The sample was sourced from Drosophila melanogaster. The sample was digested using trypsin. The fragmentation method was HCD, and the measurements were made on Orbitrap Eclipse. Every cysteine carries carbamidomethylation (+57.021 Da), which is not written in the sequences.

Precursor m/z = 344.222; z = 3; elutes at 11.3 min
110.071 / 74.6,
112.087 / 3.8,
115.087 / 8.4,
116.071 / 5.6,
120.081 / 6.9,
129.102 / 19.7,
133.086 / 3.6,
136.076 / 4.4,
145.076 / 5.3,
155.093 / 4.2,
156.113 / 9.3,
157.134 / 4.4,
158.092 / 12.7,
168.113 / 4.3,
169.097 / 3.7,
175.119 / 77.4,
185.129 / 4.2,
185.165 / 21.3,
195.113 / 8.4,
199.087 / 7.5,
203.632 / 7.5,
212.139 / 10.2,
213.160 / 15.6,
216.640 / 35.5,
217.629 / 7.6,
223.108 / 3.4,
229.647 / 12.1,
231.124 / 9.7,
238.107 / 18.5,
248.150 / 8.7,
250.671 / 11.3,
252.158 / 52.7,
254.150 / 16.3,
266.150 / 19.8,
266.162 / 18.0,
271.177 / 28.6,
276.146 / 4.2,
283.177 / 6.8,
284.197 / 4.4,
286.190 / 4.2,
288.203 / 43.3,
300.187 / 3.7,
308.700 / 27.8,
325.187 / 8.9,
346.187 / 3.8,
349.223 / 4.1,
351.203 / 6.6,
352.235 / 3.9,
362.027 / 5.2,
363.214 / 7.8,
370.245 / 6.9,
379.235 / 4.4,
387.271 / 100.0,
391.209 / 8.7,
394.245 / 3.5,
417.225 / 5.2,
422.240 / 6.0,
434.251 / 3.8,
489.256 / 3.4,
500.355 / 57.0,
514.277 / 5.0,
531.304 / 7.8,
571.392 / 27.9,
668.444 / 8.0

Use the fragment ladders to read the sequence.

The precursor appears at m/z 344.222 with charge 3+; its neutral mass is 1029.644 Da.

From a start of water plus a proton (19.018), the y ions read from the C-terminal end:
y1 175.119: +156.101 = R
y2 288.203: +113.084 = L/I
y3 387.271: +99.068 = V
y4 500.355: +113.084 = L/I
y5 571.392: +71.037 = A
y6 668.444: +97.052 = P
Subtracting the last y ion from MH+: 362.21 = a stretch of undetermined residues

The b series goes from the N-terminus, and its starting value is a proton (1.007):
b2 266.162: +265.155 = a gap that fits H + K (order open)
b3 363.214: +97.052 = P
b5 531.304: +168.090 = a gap that fits A + P (order open)

The steps fix (265.155 Da)PPALVLR, where a mass stands for residues that they leave open. L = Leu or Ile.

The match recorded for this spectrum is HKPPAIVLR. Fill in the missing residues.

HK accounts for the 265.155 gap (calc. 265.154).
The whole peptide comes to 1029.645 Da, against 1029.644 measured.

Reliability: confident, 99%
Annotation:
110.071: immonium H
112.087: immonium R-NH3
157.134: int. AI-CO
158.092: y1-NH3
169.097: int. PA
175.119: y1
185.129: int. AI
185.165: int. IV-CO
195.113: int. PP
213.160: int. IV
248.150: b2-H2O
266.150: int. PPA
266.162: b2
271.177: y2-NH3
284.197: int. AIV
288.203: y2
346.187: b3-NH3
363.214: b3
370.245: y3-NH3
379.235: int. PPAI
387.271: y3
394.245: int. KPPA
500.355: y4
514.277: b5-NH3
531.304: b5
571.392: y5
668.444: y6